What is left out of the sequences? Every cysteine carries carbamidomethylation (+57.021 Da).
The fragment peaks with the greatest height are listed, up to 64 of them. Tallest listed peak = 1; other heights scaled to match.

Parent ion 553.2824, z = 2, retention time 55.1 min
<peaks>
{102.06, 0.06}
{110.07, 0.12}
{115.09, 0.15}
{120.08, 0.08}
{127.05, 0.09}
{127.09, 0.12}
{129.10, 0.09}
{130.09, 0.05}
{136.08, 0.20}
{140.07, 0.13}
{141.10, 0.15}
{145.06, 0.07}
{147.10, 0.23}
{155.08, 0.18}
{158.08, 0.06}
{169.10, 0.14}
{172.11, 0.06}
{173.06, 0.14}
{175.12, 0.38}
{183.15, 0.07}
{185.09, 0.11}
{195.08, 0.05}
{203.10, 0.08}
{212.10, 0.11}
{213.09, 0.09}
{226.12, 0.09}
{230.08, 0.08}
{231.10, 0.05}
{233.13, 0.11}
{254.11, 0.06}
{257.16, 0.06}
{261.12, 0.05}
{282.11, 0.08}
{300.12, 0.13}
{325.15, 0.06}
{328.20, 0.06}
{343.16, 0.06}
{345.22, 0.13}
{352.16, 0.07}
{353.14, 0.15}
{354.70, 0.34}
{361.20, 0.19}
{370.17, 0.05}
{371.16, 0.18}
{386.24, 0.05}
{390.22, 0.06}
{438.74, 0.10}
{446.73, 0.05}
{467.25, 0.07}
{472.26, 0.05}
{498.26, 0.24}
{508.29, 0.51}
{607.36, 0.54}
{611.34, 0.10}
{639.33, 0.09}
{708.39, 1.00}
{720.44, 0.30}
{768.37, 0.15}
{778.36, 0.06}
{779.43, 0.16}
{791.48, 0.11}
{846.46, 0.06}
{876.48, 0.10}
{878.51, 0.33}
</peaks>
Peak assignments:
175.12,y1+
361.20,y2+
498.26,y3+
611.34,y4+
708.39,y5+
354.70,y5++
779.43,y6+
390.22,y6++
876.48,y7+
438.74,y7++
467.25,y8++
173.06,b2+
230.08,b3+
145.06,a2+
212.10,internal-GGP
226.12,internal-GPA
110.07,imm H
Proposed sequence: N(+0.98)GGPAPLHWR 98%
Mods: deamidation on N1; Bonds covered: 8 of 9; Precursor neutral mass: 1104.550 Da; Residues the ladder does not order: N1-G2

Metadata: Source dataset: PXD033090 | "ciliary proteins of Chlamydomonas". Derived from Chlamydomonas reinhardtii. Experimental condition: strain: 21gr (CC-1690, mt+); genotype: wild type; material: cilia. The peptides result from digestion with trypsin. Fragmentation was carried out by HCD, with Q Exactive HF as the instrument.